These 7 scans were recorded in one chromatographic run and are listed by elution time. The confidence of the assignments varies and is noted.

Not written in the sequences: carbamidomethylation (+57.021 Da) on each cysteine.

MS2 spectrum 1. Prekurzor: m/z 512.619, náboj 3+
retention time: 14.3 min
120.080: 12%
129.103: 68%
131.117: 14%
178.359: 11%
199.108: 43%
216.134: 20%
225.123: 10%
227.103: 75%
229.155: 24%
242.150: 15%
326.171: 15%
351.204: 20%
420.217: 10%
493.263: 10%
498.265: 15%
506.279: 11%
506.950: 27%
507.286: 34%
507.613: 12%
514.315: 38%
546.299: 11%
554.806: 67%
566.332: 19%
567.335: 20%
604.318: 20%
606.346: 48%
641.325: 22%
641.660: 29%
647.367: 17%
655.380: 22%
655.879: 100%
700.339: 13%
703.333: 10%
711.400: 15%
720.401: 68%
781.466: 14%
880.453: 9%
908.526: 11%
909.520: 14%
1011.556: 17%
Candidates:
#1 PEVSSKGATISKKGF [90%]
Modified residues: none
Calculated mass: 1534.8355 Da
Backbone bonds with an ion: 5 of 14
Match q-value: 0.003
What each peak is: immonium F (120.080), a2 (199.108), b2 (227.103), b3 (326.171), y3 (351.204), b9-H2O²⁺ (420.217), precursor-NH3³⁺ (506.950), precursor-NH3³⁺ M+1 (507.286), y5 (566.332), y13²⁺ (655.380), y9 (908.526)

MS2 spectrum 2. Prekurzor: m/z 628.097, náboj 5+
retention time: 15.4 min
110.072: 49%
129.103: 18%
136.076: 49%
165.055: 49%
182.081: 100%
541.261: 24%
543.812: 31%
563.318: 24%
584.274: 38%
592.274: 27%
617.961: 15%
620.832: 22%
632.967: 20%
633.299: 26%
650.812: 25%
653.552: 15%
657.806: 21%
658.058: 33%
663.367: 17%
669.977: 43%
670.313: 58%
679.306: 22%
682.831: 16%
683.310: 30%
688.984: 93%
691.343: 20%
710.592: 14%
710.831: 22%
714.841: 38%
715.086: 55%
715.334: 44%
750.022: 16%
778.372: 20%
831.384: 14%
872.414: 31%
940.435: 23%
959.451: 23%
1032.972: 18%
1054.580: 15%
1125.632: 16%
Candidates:
#1 RQQLHGQEQGHHGQEEQGLSPEHVEVY [90%]
Modified residues: none
Calculated mass: 3135.4507 Da
Backbone bonds with an ion: 9 of 26
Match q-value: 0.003
What each peak is: immonium H (110.072), immonium Y (136.076), y1 (182.081), b14³⁺ (541.261), b15³⁺ (584.274), internal PEHVE (592.274), b5 (663.367), b17³⁺ (669.977), b17³⁺ M+1 (670.313), b18³⁺ (688.984), internal PEHVEV (691.343), y7 (872.414), b16²⁺ (940.435), y8 (959.451), b18²⁺ (1032.972)

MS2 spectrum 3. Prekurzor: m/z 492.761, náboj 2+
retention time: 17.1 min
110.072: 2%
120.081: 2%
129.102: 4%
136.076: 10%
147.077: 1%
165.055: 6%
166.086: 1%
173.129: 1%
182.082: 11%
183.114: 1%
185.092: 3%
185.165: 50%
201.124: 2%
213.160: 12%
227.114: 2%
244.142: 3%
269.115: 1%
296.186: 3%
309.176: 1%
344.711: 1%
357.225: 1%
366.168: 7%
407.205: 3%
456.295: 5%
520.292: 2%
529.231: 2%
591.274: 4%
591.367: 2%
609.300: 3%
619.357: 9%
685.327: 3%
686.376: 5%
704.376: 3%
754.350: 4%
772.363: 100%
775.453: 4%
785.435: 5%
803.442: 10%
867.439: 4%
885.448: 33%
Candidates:
#1 VLSRYPSY [99%]
Modified residues: none
Calculated mass: 983.5076 Da
Backbone bonds with an ion: 7 of 7
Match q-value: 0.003
What each peak is: immonium Y (136.076), internal LS-CO (173.129), y1 (182.082), internal LS-H2O (183.114), internal PS (185.092), a2 (185.165), internal LS (201.124), b2 (213.160), internal SR (244.142), y2 (269.115), internal LSR (357.225), y3 (366.168), internal SRY (407.205), b4 (456.295), internal LSRY (520.292), y4 (529.231), b5 (619.357), y5 (685.327), y6-H2O (754.350), y6 (772.363), a7 (775.453), b7-H2O (785.435), b7 (803.442), y7-H2O (867.439), y7 (885.448)

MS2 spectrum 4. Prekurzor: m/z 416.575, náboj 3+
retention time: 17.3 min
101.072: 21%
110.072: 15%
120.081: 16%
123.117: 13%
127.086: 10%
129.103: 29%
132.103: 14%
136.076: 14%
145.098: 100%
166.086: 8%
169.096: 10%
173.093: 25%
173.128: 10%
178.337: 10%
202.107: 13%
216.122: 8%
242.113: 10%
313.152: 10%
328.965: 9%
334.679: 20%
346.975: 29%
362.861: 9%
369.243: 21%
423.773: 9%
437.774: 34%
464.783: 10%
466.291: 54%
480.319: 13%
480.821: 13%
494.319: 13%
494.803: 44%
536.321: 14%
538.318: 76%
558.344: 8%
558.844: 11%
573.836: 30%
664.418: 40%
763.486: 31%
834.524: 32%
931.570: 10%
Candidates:
#1 TASGPAVKRITF [99%]
Modified residues: none
Calculated mass: 1246.7034 Da
Backbone bonds with an ion: 9 of 11
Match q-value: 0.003
What each peak is: immonium F (120.081), a2 (145.098), y1 (166.086), internal PA (169.096), b2 (173.093), b3-H2O (242.113), internal ASGP (313.152), y8²⁺ (466.291), y9²⁺ (494.803), y4 (536.321), y10²⁺ (538.318), y11²⁺ (573.836), y5 (664.418), y6 (763.486), y7 (834.524), y8 (931.570)

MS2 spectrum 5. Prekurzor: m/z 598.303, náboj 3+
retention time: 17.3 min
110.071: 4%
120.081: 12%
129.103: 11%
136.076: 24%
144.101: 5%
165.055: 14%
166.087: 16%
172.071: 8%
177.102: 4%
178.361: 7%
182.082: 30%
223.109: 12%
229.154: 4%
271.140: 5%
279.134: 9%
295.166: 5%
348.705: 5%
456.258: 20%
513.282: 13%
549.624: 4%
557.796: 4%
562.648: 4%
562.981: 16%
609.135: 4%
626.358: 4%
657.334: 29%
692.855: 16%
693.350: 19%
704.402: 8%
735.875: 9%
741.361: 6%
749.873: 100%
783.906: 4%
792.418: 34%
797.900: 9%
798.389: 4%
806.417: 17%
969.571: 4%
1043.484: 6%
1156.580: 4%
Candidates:
#1 RAIDGINQRSSDANLY [90%]
Modified residues: none
Calculated mass: 1791.8864 Da
Backbone bonds with an ion: 7 of 15
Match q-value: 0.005
What each peak is: immonium Y (136.076), y1 (182.082), y2 (295.166), b4 (456.258), b5 (513.282), b6 (626.358), b12²⁺ (657.334), b13²⁺ (692.855), b13²⁺ M+1 (693.350), b14-NH3²⁺ (741.361), b14²⁺ (749.873), b15-NH3²⁺ (797.900), b15²⁺ (806.417)

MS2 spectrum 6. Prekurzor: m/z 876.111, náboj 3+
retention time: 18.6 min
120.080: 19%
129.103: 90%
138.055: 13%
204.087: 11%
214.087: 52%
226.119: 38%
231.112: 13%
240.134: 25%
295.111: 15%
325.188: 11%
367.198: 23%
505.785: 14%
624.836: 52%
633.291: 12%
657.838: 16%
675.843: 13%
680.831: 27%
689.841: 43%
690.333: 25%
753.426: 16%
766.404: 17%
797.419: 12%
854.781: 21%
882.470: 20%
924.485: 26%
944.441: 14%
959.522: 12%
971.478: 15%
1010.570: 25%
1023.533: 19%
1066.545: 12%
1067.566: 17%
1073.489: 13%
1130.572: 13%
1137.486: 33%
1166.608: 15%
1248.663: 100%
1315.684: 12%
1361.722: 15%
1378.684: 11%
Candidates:
#1 FM[Oxidation]GDKDGQLEKLPQVSAKAAEKGY [90%]
Modified residues: oxidation on M2
Calculated mass: 2625.3109 Da
Backbone bonds with an ion: 8 of 23
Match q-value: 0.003
What each peak is: immonium F (120.080), internal PQ (226.119), b2-CH4SO (231.112), b2 (295.111), internal PQV (325.188), y3 (367.198), y12²⁺ (624.836), b11²⁺ (633.291), b12-H2O²⁺ (680.831), b12²⁺ (689.841), y7 (766.404), precursor-CH4SO³⁺ (854.781), y9 (924.485), b9-CH4SO (944.441), y10 (1023.533), b10-CH4SO (1073.489), b21²⁺ (1130.572), b10 (1137.486), y22²⁺ (1166.608), y12 (1248.663), y13 (1361.722), b12 (1378.684)

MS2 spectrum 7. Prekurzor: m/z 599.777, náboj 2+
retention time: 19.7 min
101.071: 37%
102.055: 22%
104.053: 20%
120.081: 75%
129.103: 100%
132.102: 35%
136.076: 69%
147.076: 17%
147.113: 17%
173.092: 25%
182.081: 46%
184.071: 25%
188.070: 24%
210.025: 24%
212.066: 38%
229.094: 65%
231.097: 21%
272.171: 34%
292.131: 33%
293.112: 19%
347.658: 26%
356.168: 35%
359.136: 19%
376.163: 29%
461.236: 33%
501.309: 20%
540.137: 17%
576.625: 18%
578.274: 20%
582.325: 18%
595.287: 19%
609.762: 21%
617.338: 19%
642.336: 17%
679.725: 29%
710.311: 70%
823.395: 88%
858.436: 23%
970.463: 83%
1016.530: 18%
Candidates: unidentified

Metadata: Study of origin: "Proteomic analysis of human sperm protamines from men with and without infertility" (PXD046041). Sampled organism(s): Homo sapiens. Sample details: material: sperm; extract: acid-extracted protamines, gel bands of protamine 1 and 2. Digestion was done with chymotrypsin. The mass spectrometer was Orbitrap Fusion Lumos.